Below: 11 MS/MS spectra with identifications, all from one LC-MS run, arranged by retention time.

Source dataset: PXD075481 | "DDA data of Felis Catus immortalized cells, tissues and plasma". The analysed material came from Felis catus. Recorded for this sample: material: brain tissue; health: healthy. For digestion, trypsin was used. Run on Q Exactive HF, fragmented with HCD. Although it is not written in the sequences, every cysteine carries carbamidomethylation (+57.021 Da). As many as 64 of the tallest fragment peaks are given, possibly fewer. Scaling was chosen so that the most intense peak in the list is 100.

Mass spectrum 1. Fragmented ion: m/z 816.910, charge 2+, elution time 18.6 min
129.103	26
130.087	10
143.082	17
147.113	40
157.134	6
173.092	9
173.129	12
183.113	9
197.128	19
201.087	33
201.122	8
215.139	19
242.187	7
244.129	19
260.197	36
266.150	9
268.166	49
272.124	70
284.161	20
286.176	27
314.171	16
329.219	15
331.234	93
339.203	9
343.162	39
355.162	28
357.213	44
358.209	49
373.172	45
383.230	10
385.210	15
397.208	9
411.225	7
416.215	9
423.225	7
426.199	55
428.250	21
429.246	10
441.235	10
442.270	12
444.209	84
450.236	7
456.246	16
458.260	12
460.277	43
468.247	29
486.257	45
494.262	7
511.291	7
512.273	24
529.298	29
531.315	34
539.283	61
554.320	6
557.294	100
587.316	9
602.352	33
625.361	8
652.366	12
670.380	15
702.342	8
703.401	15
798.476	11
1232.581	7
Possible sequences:
#1 VTTVDSTQVDGTAPGGK - 90%
Assigned peaks:
129.103	y1-H2O
130.087	y1-NH3
147.113	y1
173.129	a2
183.113	b2-H2O
201.122	b2
244.129	y3-NH3
284.161	b3-H2O
343.162	y8-NH3++
358.209	y4
383.230	b4-H2O
429.246	y5
587.316	y7
702.342	y8
1232.581	y13

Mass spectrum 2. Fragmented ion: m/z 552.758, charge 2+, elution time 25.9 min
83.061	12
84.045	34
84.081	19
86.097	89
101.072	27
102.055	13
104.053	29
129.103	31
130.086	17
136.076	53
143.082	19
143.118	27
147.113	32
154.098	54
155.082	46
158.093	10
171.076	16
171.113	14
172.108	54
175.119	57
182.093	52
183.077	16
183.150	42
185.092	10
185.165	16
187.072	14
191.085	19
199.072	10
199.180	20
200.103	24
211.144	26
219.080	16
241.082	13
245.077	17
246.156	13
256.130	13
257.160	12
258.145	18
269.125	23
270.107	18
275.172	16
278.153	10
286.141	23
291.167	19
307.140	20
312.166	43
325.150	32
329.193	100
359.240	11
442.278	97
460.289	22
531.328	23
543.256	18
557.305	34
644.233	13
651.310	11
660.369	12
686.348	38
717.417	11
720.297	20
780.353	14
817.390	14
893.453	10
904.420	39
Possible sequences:
#1 AVDVPDDMSR - 90%
Assigned peaks:
104.053	imm(M)
143.118	a2
158.093	y1-NH3
171.113	b2
175.119	y1
258.145	a3
286.141	b3
720.297	y6
Another precursor seems to contribute: QASMEDIPGR (2+), giving b2 200.103, y3 329.193, y4 442.278, y5 557.305, y6 686.348, y7 817.390, y8 904.420

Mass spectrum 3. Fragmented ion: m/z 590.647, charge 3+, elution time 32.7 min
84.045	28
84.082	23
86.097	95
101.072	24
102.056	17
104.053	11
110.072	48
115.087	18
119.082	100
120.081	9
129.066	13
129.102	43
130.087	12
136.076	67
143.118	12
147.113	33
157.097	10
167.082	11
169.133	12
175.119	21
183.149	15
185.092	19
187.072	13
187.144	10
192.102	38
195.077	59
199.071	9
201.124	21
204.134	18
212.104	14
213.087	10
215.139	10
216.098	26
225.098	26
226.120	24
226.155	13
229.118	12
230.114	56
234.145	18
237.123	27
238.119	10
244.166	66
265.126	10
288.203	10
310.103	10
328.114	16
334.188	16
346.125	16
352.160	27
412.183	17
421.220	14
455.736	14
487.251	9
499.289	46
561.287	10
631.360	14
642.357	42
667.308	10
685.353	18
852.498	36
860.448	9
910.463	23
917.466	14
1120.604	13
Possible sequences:
#1 TQPVHSPLPQGEPSAPK - 90%
Assigned peaks:
84.045	imm(E-H2O)
84.082	imm(K-NH3)
86.097	imm(L/I)
101.072	imm(Q)
102.056	imm(E)
110.072	imm(H)
129.102	y1-H2O
130.087	y1-NH3
147.113	y1
212.104	b2-H2O
213.087	b2-NH3
226.155	y2-H2O
230.114	b2
244.166	y2
334.188	internal PVH
412.183	internal PQGE
421.220	internal PVHS
455.736	y9++
499.289	y5
631.360	internal PVHSPL
685.353	y7
910.463	y9
1120.604	y11

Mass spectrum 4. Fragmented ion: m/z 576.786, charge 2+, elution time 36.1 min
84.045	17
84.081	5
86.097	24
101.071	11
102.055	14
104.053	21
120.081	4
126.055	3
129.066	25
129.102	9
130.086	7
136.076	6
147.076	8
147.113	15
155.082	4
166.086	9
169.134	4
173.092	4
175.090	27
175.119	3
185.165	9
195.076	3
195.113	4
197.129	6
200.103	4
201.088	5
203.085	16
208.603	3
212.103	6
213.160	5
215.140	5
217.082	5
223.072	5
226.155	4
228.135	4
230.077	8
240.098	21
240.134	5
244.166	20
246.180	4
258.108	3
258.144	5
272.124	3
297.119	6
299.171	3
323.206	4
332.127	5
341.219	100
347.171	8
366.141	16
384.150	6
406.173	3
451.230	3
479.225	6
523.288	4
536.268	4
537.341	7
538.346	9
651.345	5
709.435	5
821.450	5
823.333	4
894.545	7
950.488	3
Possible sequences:
#1 MAEAVQNYVK - 99%
Assigned peaks:
84.045	imm(E-H2O)
84.081	imm(K-NH3)
101.071	imm(Q)
102.055	imm(E)
104.053	imm(M)
129.102	y1-H2O
130.086	y1-NH3
136.076	imm(Y)
147.113	y1
175.090	a2
203.085	b2
246.180	y2
332.127	b3
523.288	y4
651.345	y5
821.450	y7
950.488	y8

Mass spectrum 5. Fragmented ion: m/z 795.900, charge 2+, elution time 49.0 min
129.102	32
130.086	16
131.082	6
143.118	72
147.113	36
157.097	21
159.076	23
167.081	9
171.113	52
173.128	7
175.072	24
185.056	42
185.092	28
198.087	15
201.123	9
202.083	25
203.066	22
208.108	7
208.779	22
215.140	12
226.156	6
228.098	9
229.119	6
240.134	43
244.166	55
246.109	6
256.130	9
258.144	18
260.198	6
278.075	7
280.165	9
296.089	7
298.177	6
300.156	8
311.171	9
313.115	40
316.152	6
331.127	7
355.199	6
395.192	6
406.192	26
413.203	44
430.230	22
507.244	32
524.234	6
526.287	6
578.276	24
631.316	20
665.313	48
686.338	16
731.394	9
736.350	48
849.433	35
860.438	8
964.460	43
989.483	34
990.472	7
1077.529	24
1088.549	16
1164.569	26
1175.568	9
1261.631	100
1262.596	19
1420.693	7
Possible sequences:
#1 AVSASSVEESTLGEPK - 99%
Assigned peaks:
129.102	y1-H2O
130.086	y1-NH3
143.118	a2
147.113	y1
171.113	b2
226.156	y2-H2O
228.098	internal SAS-H2O
240.134	b3-H2O
244.166	y2
246.109	internal SAS
258.144	b3
300.156	internal LGE
311.171	b4-H2O
316.152	internal SVE
355.199	y3-H2O
413.203	y4-NH3
430.230	y4
526.287	y5-NH3
731.394	y7
860.438	y8
989.483	y9
1088.549	y10
1420.693	y14
Another precursor seems to contribute: DSQPSLDLASATSGDK (2+), giving b2 203.066, b3 331.127, y4 406.192, y5 507.244, y6 578.276, y7 665.313, y8 736.350, y9 849.433, y10 964.460, y12 1164.569, y13 1261.631

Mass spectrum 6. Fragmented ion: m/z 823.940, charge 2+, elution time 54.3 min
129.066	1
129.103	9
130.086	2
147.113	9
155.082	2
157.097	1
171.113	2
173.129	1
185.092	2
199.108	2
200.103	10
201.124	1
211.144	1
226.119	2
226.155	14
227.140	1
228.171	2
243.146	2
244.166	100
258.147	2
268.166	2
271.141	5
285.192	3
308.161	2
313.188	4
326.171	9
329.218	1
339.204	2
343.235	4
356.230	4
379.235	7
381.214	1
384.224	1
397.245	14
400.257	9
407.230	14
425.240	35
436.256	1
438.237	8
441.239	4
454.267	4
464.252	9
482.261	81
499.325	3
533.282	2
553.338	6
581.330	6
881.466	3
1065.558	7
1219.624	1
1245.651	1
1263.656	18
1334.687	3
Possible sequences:
#1 GAALAPTPSPAACPLPR - 90%
Assigned peaks:
129.066	b2
200.103	b3
285.192	a4
313.188	b4
356.230	a5
384.224	b5
441.239	y8++
533.282	y10++
881.466	y8
1065.558	y10
1245.651	y12-H2O
1263.656	y12
1334.687	y13

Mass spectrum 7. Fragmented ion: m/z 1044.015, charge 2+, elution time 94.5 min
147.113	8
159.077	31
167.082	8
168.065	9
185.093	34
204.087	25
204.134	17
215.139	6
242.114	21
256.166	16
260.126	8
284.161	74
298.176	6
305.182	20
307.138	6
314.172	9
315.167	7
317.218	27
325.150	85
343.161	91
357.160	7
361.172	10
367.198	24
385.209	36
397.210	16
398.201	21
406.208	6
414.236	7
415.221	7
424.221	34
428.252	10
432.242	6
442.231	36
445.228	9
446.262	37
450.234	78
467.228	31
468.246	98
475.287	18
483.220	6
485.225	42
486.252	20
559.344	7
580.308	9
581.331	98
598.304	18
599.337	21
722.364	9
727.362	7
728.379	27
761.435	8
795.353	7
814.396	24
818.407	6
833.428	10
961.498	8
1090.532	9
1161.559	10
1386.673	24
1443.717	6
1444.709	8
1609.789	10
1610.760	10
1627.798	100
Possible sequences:
#1 SATTVPSGPGAAEQTQEGLTGK - 99%
Assigned peaks:
147.113	y1
159.077	b2
204.134	y2
242.114	b3-H2O
260.126	b3
284.161	internal VPS
298.176	internal TVP
305.182	y3
343.161	b4-H2O
361.172	b4
385.209	internal TVPS
442.231	b5-H2O
467.228	internal PSGPGA
475.287	y5
722.364	y15++
814.396	y17++
833.428	y8
961.498	y9
1090.532	y10
1161.559	y11
1386.673	y14
1443.717	y15
1444.709	y15 isotope
1609.789	y17-H2O
1610.760	y17-NH3
1627.798	y17

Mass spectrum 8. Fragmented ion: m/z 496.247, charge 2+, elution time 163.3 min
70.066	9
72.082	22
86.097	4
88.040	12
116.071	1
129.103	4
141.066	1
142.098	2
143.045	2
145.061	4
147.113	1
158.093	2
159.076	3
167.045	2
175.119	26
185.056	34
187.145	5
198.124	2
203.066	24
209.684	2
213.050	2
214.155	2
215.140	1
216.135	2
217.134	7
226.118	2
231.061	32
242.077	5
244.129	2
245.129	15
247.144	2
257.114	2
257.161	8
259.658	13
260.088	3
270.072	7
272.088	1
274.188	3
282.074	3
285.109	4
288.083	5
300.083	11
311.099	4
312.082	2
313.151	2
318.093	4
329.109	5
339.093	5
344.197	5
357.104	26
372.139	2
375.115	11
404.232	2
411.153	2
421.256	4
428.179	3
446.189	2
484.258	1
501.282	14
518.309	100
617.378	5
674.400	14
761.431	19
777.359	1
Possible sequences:
#1 DDSGVPFVR - 99%
Assigned peaks:
70.066	imm(P)
72.082	imm(V)
88.040	a1
145.061	internal SG
158.093	y1-NH3
175.119	y1
203.066	a2
213.050	b2-H2O
217.134	internal PF-CO
226.118	internal SGV-H2O
231.061	b2
242.077	internal DSG-H2O
244.129	internal SGV
245.129	internal PF
247.144	internal FV
257.161	y2-NH3
259.658	y4++
260.088	internal DSG
274.188	y2
300.083	b3-H2O
318.093	b3
344.197	internal VPF
357.104	b4-H2O
375.115	b4
404.232	y3-NH3
421.256	y3
501.282	y4-NH3
518.309	y4
617.378	y5
674.400	y6
761.431	y7

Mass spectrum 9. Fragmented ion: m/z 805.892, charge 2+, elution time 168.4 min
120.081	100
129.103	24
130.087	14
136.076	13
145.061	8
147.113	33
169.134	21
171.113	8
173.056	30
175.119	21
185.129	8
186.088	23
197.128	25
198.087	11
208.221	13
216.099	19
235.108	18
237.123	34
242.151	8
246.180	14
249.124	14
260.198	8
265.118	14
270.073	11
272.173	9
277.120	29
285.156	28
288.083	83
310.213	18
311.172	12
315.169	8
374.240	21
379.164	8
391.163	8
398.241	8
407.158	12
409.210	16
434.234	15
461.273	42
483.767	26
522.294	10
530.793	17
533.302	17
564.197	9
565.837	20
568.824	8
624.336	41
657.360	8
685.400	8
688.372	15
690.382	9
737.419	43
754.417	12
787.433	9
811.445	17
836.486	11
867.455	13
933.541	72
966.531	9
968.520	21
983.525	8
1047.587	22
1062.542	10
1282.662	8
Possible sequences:
#1 DGDFENPVLYSGAVK - 99%
Assigned peaks:
120.081	imm(F)
129.103	y1-H2O
130.087	y1-NH3
136.076	imm(Y)
145.061	a2
147.113	y1
169.134	internal PV-CO
171.113	internal AV
173.056	b2
197.128	internal PV
198.087	internal SGA-H2O
216.099	internal SGA
246.180	y2
249.124	internal FE-CO
270.073	b3-H2O
277.120	internal FE
288.083	b3
310.213	internal PVL
311.172	internal NPV
315.169	internal SGAV
374.240	y4
379.164	internal YSGA
391.163	internal FEN
461.273	y5
564.197	b5
624.336	y6
737.419	y7
836.486	y8
933.541	y9
1047.587	y10

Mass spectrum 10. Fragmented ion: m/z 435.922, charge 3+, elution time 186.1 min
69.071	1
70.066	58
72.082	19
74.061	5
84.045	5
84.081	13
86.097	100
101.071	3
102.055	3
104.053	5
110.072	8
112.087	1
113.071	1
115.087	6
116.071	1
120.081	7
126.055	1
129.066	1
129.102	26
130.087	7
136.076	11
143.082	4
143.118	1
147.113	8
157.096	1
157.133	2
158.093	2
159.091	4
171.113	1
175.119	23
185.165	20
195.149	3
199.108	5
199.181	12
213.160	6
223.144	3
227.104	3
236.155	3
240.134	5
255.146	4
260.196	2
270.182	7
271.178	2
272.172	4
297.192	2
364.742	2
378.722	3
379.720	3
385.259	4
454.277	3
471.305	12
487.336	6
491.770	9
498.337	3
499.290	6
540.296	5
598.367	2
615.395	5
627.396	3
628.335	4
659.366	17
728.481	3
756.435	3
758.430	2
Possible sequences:
#1 ILPPEKEGGLPR - 99%
Assigned peaks:
70.066	imm(P)
84.045	imm(E-H2O)
84.081	imm(K-NH3)
86.097	imm(L/I)
102.055	imm(E)
112.087	imm(R-NH3)
143.118	internal GL-CO
158.093	y1-NH3
171.113	internal GL
175.119	y1
199.108	internal PE-CO
199.181	a2
227.104	internal PE
255.146	y2-NH3
272.172	y2
378.722	y7++
385.259	y3
491.770	y9++
540.296	y10++
628.335	y6
756.435	y7
Another precursor seems to contribute: LVGMPAKR (2+), giving b2 213.160, b3 270.182, y4 471.305, y6 659.366, y7 758.430

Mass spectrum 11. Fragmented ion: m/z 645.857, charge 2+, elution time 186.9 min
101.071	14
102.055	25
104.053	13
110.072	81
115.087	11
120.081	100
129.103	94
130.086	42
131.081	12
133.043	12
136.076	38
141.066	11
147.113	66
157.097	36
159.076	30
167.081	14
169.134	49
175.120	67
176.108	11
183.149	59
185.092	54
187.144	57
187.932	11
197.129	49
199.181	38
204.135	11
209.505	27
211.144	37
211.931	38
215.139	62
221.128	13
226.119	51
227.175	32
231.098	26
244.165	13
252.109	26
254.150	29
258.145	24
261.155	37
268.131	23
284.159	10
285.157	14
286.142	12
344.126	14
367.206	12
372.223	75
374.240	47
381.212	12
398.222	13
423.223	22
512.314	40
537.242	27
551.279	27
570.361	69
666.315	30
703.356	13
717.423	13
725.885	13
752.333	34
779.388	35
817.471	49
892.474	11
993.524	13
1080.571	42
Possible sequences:
#1 LPSTLLDQFEK - 99%
Assigned peaks:
101.071	imm(Q)
102.055	imm(E)
120.081	imm(F)
129.103	y1-H2O
130.086	y1-NH3
147.113	y1
183.149	a2
211.144	b2
258.145	y2-H2O
268.131	internal PST-H2O
286.142	internal PST
381.212	b4-H2O
423.223	y3
512.314	b5
551.279	y4
666.315	y5
779.388	y6
892.474	y7
993.524	y8
1080.571	y9